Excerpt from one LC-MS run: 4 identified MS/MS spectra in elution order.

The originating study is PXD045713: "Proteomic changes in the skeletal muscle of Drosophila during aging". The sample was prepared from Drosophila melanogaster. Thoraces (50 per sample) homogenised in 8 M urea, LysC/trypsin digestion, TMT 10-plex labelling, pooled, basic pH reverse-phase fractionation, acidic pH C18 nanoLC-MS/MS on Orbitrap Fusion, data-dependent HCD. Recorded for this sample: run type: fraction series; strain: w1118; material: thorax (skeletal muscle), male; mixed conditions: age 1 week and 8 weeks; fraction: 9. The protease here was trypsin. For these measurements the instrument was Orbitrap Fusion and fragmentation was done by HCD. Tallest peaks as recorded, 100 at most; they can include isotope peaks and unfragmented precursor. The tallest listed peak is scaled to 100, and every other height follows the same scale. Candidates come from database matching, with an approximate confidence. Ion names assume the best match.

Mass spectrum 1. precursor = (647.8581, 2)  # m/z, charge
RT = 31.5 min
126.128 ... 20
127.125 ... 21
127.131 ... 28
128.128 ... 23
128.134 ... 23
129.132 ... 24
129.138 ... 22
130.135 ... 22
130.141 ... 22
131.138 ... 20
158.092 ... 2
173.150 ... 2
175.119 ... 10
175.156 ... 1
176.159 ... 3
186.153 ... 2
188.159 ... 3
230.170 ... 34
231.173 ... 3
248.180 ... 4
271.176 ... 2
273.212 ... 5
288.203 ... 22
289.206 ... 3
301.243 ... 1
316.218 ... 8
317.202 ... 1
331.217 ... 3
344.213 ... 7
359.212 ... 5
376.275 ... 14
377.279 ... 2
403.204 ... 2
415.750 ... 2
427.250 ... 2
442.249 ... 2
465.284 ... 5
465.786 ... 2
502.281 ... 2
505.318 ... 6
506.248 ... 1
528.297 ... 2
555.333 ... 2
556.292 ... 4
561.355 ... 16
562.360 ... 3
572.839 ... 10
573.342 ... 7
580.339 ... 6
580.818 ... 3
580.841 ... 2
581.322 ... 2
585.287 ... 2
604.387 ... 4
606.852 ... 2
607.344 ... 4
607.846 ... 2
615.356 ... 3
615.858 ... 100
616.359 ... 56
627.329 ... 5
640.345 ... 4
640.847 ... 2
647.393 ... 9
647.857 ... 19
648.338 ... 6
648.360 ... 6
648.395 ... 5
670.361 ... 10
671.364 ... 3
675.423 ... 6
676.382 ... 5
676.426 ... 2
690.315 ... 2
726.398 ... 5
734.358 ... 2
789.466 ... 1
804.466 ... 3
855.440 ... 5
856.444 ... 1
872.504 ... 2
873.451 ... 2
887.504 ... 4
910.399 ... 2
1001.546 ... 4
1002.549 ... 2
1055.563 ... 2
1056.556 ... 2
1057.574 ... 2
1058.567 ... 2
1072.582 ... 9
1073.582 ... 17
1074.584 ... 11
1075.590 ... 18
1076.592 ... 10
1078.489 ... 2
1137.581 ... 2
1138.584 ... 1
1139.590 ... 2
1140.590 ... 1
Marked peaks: y1 (376.28), y2 (505.32), y3 (604.39), y4 (675.42), y5 (804.47), b1 (344.21), y6-CH4SO (887.50), b2-CH4SO (427.25), b3-CH4SO (556.29), b4-CH4SO (627.33), b5-CH4SO (726.40), b6-CH4SO (855.44), a1 (316.22), parent-CH4SO++ (615.86), parent++ (647.86), tag ion (230.17), tag reporter (126.13), tag reporter (127.13), tag reporter (127.13), tag reporter (128.13), tag reporter (128.13), tag reporter (129.13), tag reporter (129.14), tag reporter (130.14), tag reporter (130.14), tag reporter (131.14), tag ion isotope (231.17), y1 isotope (377.28), parent-CH4SO++ isotope (616.36), parent++ isotope (648.36), y4 isotope (676.43), b6-CH4SO isotope (856.44)
First choice: (+229.16)-NM(+15.99)EAVEK(+229.16)
P(correct): 90%
Other contenders: none

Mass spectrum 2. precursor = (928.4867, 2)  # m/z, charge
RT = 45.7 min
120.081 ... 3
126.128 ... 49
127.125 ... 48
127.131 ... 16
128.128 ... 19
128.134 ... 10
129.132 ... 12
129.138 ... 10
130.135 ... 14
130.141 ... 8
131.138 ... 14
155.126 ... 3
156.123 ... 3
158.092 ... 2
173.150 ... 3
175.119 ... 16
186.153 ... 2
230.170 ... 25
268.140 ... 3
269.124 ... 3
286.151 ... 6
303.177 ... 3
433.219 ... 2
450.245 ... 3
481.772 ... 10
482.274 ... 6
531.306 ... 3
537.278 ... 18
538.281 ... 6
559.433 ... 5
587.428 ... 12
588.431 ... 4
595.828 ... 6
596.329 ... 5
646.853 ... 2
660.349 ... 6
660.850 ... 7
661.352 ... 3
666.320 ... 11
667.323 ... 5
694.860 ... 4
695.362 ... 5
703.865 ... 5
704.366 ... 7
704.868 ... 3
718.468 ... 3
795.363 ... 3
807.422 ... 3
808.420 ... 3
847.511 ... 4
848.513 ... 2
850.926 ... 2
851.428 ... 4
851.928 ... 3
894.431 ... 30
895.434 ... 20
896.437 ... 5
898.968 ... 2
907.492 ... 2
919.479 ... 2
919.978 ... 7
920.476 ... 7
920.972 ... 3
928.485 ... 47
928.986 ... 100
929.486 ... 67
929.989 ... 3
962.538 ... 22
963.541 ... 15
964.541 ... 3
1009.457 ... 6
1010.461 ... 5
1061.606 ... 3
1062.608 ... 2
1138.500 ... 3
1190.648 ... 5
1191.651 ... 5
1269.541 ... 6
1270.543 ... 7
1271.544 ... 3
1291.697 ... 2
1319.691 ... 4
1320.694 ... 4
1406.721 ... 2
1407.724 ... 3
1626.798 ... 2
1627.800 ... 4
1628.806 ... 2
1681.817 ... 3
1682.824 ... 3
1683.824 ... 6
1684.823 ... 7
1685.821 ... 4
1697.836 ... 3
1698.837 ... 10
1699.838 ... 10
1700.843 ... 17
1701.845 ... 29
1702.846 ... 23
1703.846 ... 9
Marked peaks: y1 (175.12), y2 (303.18), y3 (450.25), y4 (537.28), y5 (666.32), y6 (795.36), y7 (894.43), y8 (1009.46), y9 (1138.50), y10 (1269.54), b1 (587.43), b2 (718.47), b3 (847.51), b4 (962.54), b5 (1061.61), b5++ (531.31), b6 (1190.65), b6++ (595.83), b7 (1319.69), b7++ (660.35), b8 (1406.72), b8++ (703.87), y1-NH3 (158.09), y2-NH3 (286.15), y3-NH3 (433.22), b8-H2O++ (694.86), a1 (559.43), a7 (1291.70), parent-H2O++ (919.48), parent-NH3++ (919.98), parent++ (928.49), imm. F (120.08), tag ion (230.17), tag reporter (126.13), tag reporter (127.13), tag reporter (127.13), tag reporter (128.13), tag reporter (128.13), tag reporter (129.13), tag reporter (129.14), tag reporter (130.14), tag reporter (130.14), tag reporter (131.14), y4 isotope (538.28), b1 isotope (588.43), b6++ isotope (596.33), b7++ isotope (660.85), b7++ 2nd isotope (661.35), y5 isotope (667.32), b8-H2O++ isotope (695.36), b8++ isotope (704.37), b8++ 2nd isotope (704.87), b3 isotope (848.51), y7 isotope (895.43), y7 2nd isotope (896.44), parent-NH3++ isotope (920.48), parent-NH3++ 2nd isotope (920.97), parent++ isotope (928.99), parent++ 2nd isotope (929.49), parent++ 3rd isotope (929.99), b4 isotope (963.54), b4 2nd isotope (964.54), y8 isotope (1010.46), b5 isotope (1062.61), b6 isotope (1191.65), y10 isotope (1270.54), y10 2nd isotope (1271.54), b7 isotope (1320.69), b8 isotope (1407.72)
First choice: (+229.16)-K(+229.16)MEDVEESFQR
P(correct): 99%
Other contenders: none

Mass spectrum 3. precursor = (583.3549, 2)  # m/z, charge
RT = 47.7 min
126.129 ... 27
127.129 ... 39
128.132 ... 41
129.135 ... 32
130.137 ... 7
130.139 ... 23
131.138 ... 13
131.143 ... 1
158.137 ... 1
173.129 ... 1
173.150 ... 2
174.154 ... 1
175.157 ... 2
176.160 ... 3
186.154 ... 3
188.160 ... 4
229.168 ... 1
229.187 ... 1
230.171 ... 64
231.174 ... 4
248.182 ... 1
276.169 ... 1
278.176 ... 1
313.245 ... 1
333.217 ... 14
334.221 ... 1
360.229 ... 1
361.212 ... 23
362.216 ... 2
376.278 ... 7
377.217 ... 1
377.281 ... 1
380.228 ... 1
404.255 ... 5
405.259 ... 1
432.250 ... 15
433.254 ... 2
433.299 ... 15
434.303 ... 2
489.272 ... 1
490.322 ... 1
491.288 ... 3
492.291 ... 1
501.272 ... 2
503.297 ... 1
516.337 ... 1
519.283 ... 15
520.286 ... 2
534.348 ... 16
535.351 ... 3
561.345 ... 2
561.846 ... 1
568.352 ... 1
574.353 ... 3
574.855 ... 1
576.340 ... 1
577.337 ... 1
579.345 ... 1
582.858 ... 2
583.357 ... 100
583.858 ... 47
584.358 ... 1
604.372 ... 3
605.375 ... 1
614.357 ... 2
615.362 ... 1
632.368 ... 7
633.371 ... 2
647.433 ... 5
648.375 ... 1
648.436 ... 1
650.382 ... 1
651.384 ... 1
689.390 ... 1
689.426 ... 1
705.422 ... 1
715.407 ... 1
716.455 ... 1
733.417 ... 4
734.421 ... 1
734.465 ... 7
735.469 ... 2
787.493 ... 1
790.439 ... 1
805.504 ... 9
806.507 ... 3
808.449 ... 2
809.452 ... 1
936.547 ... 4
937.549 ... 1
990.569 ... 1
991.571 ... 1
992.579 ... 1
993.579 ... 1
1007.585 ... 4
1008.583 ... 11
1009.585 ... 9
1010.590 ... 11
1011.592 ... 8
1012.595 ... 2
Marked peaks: y1 (376.28), y2 (433.30), y3 (534.35), y4 (647.43), y5 (734.47), y6 (805.50), b1 (361.21), b2 (432.25), b3 (519.28), b4 (632.37), b5 (733.42), b6 (790.44), y3-H2O (516.34), y5-H2O (716.46), y6-H2O (787.49), b3-H2O (501.27), b4-H2O (614.36), b5-H2O (715.41), a1 (333.22), a2 (404.26), a3 (491.29), a4 (604.37), a5 (705.42), parent-H2O++ (574.35), parent++ (583.36), tag ion (230.17), tag reporter (126.13), tag reporter (127.13), tag reporter (128.13), tag reporter (129.14), tag reporter (130.14), tag reporter (130.14), tag reporter (131.14), tag reporter (131.14), tag ion isotope (231.17), a1 isotope (334.22), b1 isotope (362.22), y1 isotope (377.28), a2 isotope (405.26), b2 isotope (433.25), y2 isotope (434.30), a3 isotope (492.29), b3 isotope (520.29), y3 isotope (535.35), parent-H2O++ isotope (574.86), parent++ isotope (583.86), parent++ 2nd isotope (584.36), a4 isotope (605.38), b4-H2O isotope (615.36), b4 isotope (633.37), y4 isotope (648.44), b5 isotope (734.42), y5 isotope (735.47), y6 isotope (806.51)
First choice: (+229.16)-MASLTGK(+229.16)
P(correct): 99%
Other contenders: none

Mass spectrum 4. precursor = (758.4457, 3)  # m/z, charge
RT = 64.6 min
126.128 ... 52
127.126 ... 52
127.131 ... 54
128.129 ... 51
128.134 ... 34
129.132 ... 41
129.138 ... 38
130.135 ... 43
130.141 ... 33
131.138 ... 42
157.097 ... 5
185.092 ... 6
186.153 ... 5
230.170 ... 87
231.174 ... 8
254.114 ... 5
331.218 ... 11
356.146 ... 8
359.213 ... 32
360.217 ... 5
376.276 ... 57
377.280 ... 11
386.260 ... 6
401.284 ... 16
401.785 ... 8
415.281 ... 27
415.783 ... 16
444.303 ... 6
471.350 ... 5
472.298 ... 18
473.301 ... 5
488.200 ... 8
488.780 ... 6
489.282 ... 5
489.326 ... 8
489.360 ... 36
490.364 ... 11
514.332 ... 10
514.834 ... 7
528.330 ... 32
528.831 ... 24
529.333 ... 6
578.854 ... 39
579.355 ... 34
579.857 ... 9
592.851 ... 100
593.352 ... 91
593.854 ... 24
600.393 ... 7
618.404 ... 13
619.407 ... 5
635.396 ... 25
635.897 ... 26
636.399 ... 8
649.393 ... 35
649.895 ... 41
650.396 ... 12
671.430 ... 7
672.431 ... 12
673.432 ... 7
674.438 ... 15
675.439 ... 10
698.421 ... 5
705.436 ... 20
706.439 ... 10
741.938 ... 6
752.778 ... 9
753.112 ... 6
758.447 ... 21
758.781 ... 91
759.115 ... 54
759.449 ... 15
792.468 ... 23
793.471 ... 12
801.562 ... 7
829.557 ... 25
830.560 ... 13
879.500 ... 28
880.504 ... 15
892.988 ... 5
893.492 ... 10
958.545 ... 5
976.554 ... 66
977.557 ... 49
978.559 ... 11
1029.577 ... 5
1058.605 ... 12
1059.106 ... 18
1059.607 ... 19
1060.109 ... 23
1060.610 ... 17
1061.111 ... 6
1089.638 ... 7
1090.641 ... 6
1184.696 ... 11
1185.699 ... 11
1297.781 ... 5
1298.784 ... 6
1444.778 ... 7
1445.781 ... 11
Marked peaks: y1 (376.28), y2 (489.36), y3 (618.40), y4 (705.44), y5 (792.47), y6 (879.50), y7 (976.55), y7++ (488.78), y8 (1089.64), y11 (1444.78), b1 (359.21), b2 (472.30), b3 (829.56), b3++ (415.28), b5++ (528.33), b6 (1184.70), b6++ (592.85), b7 (1297.78), b7++ (649.39), b12++ (892.99), y2-H2O (471.35), y3-H2O (600.39), y7-H2O (958.55), a1 (331.22), a2 (444.30), a3 (801.56), parent-NH3+++ (752.78), parent+++ (758.45), internal-PS-CO (157.10), internal-PS (185.09), internal-PEE (356.15), internal-PSSSE (488.20), tag ion (230.17), tag reporter (126.13), tag reporter (127.13), tag reporter (127.13), tag reporter (128.13), tag reporter (128.13), tag reporter (129.13), tag reporter (129.14), tag reporter (130.14), tag reporter (130.14), tag reporter (131.14), tag ion isotope (231.17), b1 isotope (360.22), y1 isotope (377.28), b3++ isotope (415.78), b2 isotope (473.30), y7++ isotope (489.28), y2 isotope (490.36), b5++ isotope (528.83), b5++ 2nd isotope (529.33), b6++ isotope (593.35), b6++ 2nd isotope (593.85), y3 isotope (619.41), b7++ isotope (649.90), b7++ 2nd isotope (650.40), y4 isotope (706.44), parent-NH3+++ isotope (753.11), y5 isotope (793.47), b3 isotope (830.56), y6 isotope (880.50), b12++ isotope (893.49), y7 isotope (977.56), y7 2nd isotope (978.56), y8 isotope (1090.64), b6 isotope (1185.70), b7 isotope (1298.78), y11 isotope (1445.78)
First choice: (+229.16)-ELK(+229.16)PEELPSSSEIK(+229.16)
P(correct): 99%
Other contenders: none